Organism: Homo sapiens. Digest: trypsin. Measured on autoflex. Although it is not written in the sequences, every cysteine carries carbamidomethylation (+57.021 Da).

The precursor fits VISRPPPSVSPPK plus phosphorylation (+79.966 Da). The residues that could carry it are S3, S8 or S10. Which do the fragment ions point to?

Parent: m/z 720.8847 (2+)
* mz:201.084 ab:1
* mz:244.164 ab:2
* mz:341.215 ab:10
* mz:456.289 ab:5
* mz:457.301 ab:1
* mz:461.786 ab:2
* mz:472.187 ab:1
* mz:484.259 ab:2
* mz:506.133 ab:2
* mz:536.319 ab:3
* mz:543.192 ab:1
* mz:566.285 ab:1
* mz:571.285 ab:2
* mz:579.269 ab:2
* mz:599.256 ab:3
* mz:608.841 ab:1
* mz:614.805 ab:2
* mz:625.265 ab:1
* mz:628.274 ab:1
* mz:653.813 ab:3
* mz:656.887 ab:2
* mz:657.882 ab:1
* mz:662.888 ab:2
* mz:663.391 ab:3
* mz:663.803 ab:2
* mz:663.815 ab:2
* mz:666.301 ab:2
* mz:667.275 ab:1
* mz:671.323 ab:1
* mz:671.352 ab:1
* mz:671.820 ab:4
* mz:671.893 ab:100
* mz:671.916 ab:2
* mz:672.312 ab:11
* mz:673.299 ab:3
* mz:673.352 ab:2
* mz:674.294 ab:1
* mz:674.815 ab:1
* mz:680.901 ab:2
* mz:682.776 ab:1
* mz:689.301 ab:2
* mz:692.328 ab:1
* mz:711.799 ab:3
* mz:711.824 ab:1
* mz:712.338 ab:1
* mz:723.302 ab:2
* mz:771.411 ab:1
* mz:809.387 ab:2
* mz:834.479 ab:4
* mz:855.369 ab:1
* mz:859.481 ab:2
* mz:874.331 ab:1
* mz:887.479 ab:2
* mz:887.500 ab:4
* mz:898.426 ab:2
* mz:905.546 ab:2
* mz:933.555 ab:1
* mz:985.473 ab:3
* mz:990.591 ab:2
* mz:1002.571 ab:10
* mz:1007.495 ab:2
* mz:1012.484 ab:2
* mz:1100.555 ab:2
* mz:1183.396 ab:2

Modification site S10, peptide VISRPPPSVS[Phospho]PPK. Evidence: b8 at 834.479 and b9 at 933.555. Fits S10. Does not fit S8. The evidence from b4 at 456.289, b8 at 834.479 and y9 at 985.473 fits S10 and not S3.

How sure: 0.99
Fragment ions:
244.164	y2
341.215	y3
985.473	y9
571.285	y10++
614.805	y11++
671.352	y12++
456.289	b4
834.479	b8
933.555	b9
1100.555	b10
887.500	y9-H3PO4
536.319	b5-NH3
1002.571	b10-H3PO4
905.546	a9
671.893	parent-H3PO4++